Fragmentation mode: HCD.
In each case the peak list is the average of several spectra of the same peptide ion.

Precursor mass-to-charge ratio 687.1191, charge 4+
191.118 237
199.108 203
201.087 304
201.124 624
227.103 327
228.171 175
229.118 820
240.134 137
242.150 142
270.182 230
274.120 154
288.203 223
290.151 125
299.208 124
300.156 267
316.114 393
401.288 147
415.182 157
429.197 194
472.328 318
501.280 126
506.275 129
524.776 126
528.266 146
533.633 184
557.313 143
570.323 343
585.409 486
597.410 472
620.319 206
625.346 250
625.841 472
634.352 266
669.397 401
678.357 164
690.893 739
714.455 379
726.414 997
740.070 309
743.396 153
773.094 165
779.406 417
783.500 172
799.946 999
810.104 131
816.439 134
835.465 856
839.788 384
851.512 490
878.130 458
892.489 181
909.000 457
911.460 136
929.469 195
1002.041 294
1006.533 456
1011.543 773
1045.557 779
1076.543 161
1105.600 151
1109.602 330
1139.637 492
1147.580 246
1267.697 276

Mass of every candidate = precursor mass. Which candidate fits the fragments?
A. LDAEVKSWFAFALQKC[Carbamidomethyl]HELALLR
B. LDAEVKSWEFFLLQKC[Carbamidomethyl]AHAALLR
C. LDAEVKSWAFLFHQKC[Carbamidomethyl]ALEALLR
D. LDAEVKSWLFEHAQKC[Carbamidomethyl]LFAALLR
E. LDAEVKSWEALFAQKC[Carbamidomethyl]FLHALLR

LDAEVKSWFAFALQKC[Carbamidomethyl]HELALLR, choice A.

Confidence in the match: 99%
Peaks accounted for:
- y13^2+, 799.946
- y12^2+, 726.414
- y14^2+, 835.465
- b2, 229.118
- y17^2+, 1045.557
- y8, 1011.543
- y11^2+, 690.893
- a2, 201.124
- y9, 1139.637
- y7, 851.512
- y5, 585.409
- y10-NH3^2+, 625.841
- y22^3+, 878.130
- y15^2+, 909.000
- internal-DAE, 316.114
- y21^3+, 839.788
- y6, 714.455
- y9^2+, 570.323
- y18^2+, 1109.602
- y4, 472.328
- y18^3+, 740.070
- internal-AE, 201.087
- y16^2+, 1002.041
- y10, 1267.697
- b3, 300.156
- y10^2+, 634.352
- y10-H2O^2+, 625.346
- b10, 1147.580
- y2, 288.203
- b8, 929.469
- b4, 429.197
- y13^3+, 533.633
- internal-VK, 228.171
- y19^3+, 773.094
- b9, 1076.543
- internal-DAEV, 415.182
- internal-SW, 274.120
- b7, 743.396
- y3, 401.288
- b5, 528.266
- y14^3+, 557.313
- internal-LQ, 242.150
- b8-H2O, 911.460
- y8^2+, 506.275
- internal-VKSW, 501.280
- internal-AFA, 290.151